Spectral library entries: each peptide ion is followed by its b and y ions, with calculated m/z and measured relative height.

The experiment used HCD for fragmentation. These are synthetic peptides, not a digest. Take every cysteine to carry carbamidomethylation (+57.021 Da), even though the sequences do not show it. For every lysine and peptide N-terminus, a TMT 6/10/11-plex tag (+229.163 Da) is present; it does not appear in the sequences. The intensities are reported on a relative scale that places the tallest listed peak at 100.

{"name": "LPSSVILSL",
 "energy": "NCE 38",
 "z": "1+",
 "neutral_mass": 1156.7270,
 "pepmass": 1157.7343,
 "ions": [[219.134,2,"y2"],[343.254,100,"b1"],[440.307,5,"b2"],[527.339,12,"b3"],[614.371,49,"b4"],[713.440,42,"b5"],[826.524,22,"b6"],[939.608,6,"b7"],[1026.640,2,"b8"]]}

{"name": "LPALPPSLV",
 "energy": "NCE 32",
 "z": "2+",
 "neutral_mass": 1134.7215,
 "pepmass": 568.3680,
 "ions": [[231.170,6,"y2"],[343.254,13,"b1"],[415.255,5,"y4"],[511.344,18,"b3"],[512.308,36,"y5"],[624.428,100,"b4"],[905.566,6,"b7"],[1018.650,1,"b8"]]}

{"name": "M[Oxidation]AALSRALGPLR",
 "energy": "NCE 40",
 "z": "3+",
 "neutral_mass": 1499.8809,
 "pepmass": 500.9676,
 "ions": [[175.119,100,"y1"],[193.132,2,"y3^2+"],[221.642,1,"y4^2+"],[278.184,1,"y5^2+"],[288.203,3,"y2"],[377.206,4,"b1"],[385.256,15,"y3"],[391.753,13,"y7^2+"],[435.269,5,"y8^2+"],[438.252,3,"b6^2+"],[442.277,60,"y4"],[448.243,11,"b2"],[473.771,2,"b7^2+"],[491.811,5,"y9^2+"],[519.280,10,"b3"],[527.330,64,"y10^2+"],[530.313,2,"b8^2+"],[555.361,35,"y5"],[558.823,18,"b9^2+"],[562.849,77,"y11^2+"],[607.350,1,"b10^2+"],[626.398,52,"y6"],[869.532,1,"y8"],[1053.653,1,"y10"],[1124.690,2,"y11"]]}

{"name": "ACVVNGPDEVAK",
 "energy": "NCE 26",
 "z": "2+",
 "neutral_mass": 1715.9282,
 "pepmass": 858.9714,
 "ions": [[301.207,43,"b1"],[376.276,64,"y1"],[447.313,57,"y2"],[461.238,36,"b2"],[546.381,36,"y3"],[560.306,79,"b3"],[659.375,100,"b4"],[675.424,93,"y4"],[773.418,86,"b5"],[830.439,43,"b6"],[887.504,43,"y6"],[944.525,79,"y7"],[1042.519,64,"b8"],[1058.568,79,"y8"],[1157.636,43,"y9"],[1171.562,21,"b9"],[1256.705,14,"y10"],[1270.630,29,"b10"],[1341.667,21,"b11"],[1416.735,21,"y11"]]}